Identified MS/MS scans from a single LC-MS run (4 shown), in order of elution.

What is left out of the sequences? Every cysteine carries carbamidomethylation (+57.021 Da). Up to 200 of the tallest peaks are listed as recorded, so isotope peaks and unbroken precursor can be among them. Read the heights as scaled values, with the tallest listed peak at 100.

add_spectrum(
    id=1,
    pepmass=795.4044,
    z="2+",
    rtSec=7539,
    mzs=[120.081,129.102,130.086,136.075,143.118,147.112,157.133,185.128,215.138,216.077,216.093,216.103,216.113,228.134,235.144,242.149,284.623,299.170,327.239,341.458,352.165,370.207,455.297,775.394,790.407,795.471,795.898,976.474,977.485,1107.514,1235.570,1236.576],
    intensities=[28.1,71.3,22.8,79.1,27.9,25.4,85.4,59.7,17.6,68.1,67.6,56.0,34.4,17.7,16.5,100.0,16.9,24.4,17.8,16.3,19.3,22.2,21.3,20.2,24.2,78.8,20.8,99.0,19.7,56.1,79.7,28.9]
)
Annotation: 147.112 [y1], 790.407 [y7], 976.474 [y9], 1107.514 [y10], 1235.570 [y12], 185.128 [b2], 242.149 [b3], 129.102 [y1-H2O], 130.086 [y1-NH3], 157.133 [a2], 228.134 [int(GLG)], 299.170 [int(GLGA)], 977.485 [y9 iso1], 1236.576 [y12 iso1]
Suggested sequence: AIGLGAMGEAQMLAEK (highly likely)
Modifications: none; Formula: C67H116N18O22S2; Cleavages seen: 7 of 15; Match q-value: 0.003; From protein: Ribonucleoside-diphosphate reductase (NAMH_0403, B9L868); Position in protein: 572-587; Neutral mass: 1588.794 Da

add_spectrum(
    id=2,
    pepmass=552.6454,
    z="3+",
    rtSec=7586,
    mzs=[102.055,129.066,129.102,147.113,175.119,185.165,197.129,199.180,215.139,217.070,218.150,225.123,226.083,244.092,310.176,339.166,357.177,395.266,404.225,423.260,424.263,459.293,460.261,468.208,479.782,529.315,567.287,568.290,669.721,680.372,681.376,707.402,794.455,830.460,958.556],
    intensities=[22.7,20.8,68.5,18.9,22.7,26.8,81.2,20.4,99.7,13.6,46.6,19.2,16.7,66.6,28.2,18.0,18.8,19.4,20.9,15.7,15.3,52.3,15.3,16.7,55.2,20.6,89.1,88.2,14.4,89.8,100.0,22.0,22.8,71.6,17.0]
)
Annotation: 147.113 [y1], 218.150 [y2], 459.293 [y5], 830.460 [y8], 958.556 [y9], 479.782 [y9²⁺], 529.315 [y10²⁺], 707.402 [y13²⁺], 357.177 [b3], 129.102 [y1-H2O], 225.123 [b2-H2O], 339.166 [b3-H2O], 468.208 [b4-H2O], 102.055 [a1], 215.139 [a2], 129.066 [int(GA)], 226.083 [int(NE-H2O)], 244.092 [int(NE)]
Suggested sequence: EINEIVKEEIGAIAK (almost certain)
Modifications: none; Formula: C73H126N18O25; Cleavages seen: 8 of 14; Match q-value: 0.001; From protein: Acetyl-coenzyme A synthetase (acsA, B9L9V3); Position in protein: 579-593; Neutral mass: 1654.914 Da

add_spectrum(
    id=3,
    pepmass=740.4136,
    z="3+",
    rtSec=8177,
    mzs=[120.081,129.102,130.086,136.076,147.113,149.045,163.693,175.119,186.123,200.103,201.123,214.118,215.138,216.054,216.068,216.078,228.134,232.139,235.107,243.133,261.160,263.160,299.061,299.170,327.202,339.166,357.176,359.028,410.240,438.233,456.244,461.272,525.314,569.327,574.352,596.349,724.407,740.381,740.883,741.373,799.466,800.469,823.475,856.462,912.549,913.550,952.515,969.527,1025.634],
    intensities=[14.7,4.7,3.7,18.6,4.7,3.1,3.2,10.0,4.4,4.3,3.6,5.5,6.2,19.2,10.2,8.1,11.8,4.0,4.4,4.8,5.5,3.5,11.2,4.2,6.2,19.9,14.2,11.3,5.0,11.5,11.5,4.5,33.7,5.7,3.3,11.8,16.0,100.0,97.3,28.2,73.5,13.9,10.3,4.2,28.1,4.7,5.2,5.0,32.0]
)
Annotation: 175.119 [y1], 232.139 [y2], 525.314 [y5], 263.160 [y5²⁺], 596.349 [y6], 724.407 [y7], 823.475 [y8], 952.515 [y9], 261.160 [b2], 856.462 [b8], 969.527 [b9], 299.170 [int(VAQ)], 339.166 [int(QEV-H2O)], 357.176 [int(QEV)], 120.081 [Imm-F]
Suggested sequence: FLINPDGVIVAQEVQAPPVGR (almost certain)
Modifications: none; Formula: C101H163N27O29; Cleavages seen: 10 of 20; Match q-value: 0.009; From protein: Alkyl hydroperoxide reductase C (NAMH_0546, B9L8K4); Position in protein: 156-176; Neutral mass: 2218.219 Da

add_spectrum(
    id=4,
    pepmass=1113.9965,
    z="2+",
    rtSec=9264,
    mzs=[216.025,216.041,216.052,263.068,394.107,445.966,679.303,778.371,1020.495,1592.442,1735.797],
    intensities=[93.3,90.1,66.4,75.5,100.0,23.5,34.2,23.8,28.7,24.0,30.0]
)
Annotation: 679.303 [y5], 778.371 [y6], 1020.495 [y8], 263.068 [b2], 394.107 [b3]
Suggested sequence: M[Oxidation]DMVDDEELLELVEM[Oxidation]EVR (highly likely); else MDM[Oxidation]VDDEELLELVEM[Oxidation]EVR (less likely)
Modifications: oxidation on M1 and oxidation on M15; Formula: C91H151N21O37S3; Cleavages seen: 5 of 17; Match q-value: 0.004; From protein: Elongation factor Tu (tuf, B9L7I8); Position in protein: 138-155; Neutral mass: 2225.978 Da

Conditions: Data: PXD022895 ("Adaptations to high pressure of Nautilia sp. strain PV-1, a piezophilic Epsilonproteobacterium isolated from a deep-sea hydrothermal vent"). The biological source of the sample is Nautilia sp. PV-1. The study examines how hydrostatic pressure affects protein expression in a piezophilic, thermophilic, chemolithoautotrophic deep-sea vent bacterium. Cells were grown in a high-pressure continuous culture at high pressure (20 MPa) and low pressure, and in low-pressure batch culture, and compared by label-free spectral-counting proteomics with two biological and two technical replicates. Conditions of this sample: strain: PV-1; material: cells; genome: NZ_CP026530. The protease used was trypsin. The measurements were made on Q Exactive HF.